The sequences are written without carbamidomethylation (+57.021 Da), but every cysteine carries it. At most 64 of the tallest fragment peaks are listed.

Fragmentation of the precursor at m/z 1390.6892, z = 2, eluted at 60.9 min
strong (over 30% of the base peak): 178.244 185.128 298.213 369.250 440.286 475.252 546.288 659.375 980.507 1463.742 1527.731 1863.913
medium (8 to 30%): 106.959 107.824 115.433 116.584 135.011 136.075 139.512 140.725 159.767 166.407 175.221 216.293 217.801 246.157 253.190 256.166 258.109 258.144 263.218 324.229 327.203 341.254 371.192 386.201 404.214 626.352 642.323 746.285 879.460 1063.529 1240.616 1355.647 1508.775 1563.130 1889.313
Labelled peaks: imm(Y) at 136.075 | b2 at 185.128 | int. ALA at 256.166 | int. QE at 258.109 | y2-H2O at 258.144 | b3 at 298.213 | a4 at 341.254 | b4 at 369.250 | int. LAGE at 371.192 | y3-H2O at 386.201 | y3 at 404.214 | y4 at 475.252 | y5 at 546.288 | y6 at 659.375 | y8 at 879.460 | y9 at 980.507 | y11 at 1240.616 | y12 at 1355.647 | y14-CH4SO at 1463.742 | y14 at 1527.731
Proposed peptide: ALIALAGEANDDVTADLM(ox)TGYIAAQEK [very likely]
Chemical formula: C119H194N30O44S
Intensity explained: 59%
Backbone bonds with an ion: 12 of 26
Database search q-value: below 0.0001
Measured neutral mass: 2779.364 Da
Stretches of unproven order: A1-L2, L5-V13, T14-A15, L17-M18, G20-Y21, Q25-K27

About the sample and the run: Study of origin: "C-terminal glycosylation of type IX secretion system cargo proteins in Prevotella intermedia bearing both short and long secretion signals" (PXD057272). Source species: Prevotella intermedia ATCC 25611 = DSM 20706. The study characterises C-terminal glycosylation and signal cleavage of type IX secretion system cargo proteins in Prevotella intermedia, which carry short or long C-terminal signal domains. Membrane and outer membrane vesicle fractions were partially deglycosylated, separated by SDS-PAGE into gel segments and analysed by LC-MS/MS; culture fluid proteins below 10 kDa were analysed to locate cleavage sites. Digestion was done with trypsin. Instrument = Orbitrap Fusion Lumos.